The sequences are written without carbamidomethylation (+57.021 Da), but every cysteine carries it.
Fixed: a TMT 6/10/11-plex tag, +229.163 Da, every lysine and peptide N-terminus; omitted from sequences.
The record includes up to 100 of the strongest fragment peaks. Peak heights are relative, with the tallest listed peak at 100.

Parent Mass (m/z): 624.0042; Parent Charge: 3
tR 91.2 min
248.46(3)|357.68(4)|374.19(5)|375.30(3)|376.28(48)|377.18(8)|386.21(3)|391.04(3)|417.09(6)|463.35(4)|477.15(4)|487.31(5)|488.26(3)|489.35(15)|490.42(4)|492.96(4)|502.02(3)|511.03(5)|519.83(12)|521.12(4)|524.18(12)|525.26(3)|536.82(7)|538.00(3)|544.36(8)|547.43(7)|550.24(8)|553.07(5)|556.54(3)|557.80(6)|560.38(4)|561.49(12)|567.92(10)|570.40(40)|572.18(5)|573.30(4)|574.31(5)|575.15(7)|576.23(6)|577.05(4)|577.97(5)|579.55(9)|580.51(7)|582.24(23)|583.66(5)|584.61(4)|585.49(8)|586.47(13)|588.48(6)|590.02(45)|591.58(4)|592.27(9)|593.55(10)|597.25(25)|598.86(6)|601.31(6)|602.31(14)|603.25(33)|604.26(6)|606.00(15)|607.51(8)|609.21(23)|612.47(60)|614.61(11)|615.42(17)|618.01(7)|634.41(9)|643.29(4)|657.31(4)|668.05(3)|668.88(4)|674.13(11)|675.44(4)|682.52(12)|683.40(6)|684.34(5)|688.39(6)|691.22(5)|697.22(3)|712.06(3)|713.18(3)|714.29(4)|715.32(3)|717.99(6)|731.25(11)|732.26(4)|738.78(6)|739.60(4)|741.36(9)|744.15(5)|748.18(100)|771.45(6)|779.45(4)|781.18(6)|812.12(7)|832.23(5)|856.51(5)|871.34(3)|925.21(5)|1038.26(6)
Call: FM(ox)PCSGLTGANIK
Posterior probability: 50%
Other possibilities: FM(ox)PCSGLTGANLK, 50%
Neutral mass: 1868.991 Da
Peak assignments, taking the likeliest candidate:
376.28	y1+
489.35	y2+
603.25	y3+
731.25	y5+
524.18	b2+
781.18	b4+
925.21	b6+
519.83	b7++
570.40	b8++
634.41	b10++
748.18	b12++
590.02	b9-H2O++
674.13	y11++ or y4+
490.42	y2+ iso1
525.26	b2+ iso1
604.26	y3+ iso1
732.26	y5+ iso1

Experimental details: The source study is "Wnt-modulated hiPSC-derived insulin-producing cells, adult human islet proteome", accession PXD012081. Origin (species): Homo sapiens. Sample conditions: run type: fraction series; material: hiPSC-derived pancreatic endocrine cells and adult pancreatic islets (mixed in TMT pool); extract: basic pH reversed-phase peptide fraction. For digestion, trypsin was used. Instrument: Orbitrap Fusion (fragmentation by CID). Low-resolution MS/MS; allow 0.5 m/z on fragment masses.